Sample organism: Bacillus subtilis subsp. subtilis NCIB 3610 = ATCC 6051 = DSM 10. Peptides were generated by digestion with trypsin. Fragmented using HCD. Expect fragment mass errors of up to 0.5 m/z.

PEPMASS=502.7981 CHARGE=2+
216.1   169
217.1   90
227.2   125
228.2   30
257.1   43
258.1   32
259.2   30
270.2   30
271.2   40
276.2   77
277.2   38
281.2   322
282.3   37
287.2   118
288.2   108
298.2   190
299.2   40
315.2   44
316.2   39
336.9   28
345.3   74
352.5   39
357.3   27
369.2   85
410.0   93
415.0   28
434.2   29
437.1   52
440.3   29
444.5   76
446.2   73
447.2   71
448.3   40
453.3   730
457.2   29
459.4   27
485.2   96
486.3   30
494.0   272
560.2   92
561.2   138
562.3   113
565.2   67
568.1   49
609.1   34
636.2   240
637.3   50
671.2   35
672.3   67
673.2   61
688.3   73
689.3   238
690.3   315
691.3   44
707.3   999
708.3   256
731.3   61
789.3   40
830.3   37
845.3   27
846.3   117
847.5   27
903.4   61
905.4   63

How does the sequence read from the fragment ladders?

The precursor appears at m/z 502.7981 with charge 2+; its neutral mass is 1003.582 Da.

y fragments, read from the C-terminus, starting with one water and one proton (19.018):
y(n) 437.1: +418.1 = a gap of unknown composition
y(n) 565.2: +128.1 = K/Q
y(n) 636.2: +71.0 = A
y(n) 707.3: +71.1 = A
y(n) 905.4: +198.1 = a gap that fits P + T, or V + V (order open)
Delta (MH+ - last y): 99.2 = V

b ladder, starting at 1.007 for a proton, read from the N-terminus:
b2 298.2: +297.2 = a gap that fits C(+57.02) + H (order open)
b3 369.2: +71.0 = A
b4 440.3: +71.1 = A
b5 568.1: +127.8 = K/Q
b6 731.3: +163.2 = Y
b7 830.3: +99.0 = V
From the last b ion to the whole peptide (MH+, less water): 156.3 = R

What the steps support is V<198.1>AA(K/Q)YVR; they leave the rest open.

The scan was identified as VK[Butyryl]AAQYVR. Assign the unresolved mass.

198.1 Da is K[Butyryl], whose residues add up to 198.137.
The whole peptide comes to 1003.581 Da, against 1003.582 measured.

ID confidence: fairly confident
Matched peaks: y3 437.1 | y4 565.2 | y5 636.2 | y6 707.3 | y7 905.4 | y7^2 453.3 | b2 298.2 | b3 369.2 | b4 440.3 | b5 568.1 | b6 731.3 | b7 830.3 | y2-17 257.1 | y6-18 689.3 | y6-17 690.3 | b2-17 281.2 | a2 270.2 | precursor-18^2 494.0 | y5 M+1 637.3 | y6-17 M+1 691.3 | y6 M+1 708.3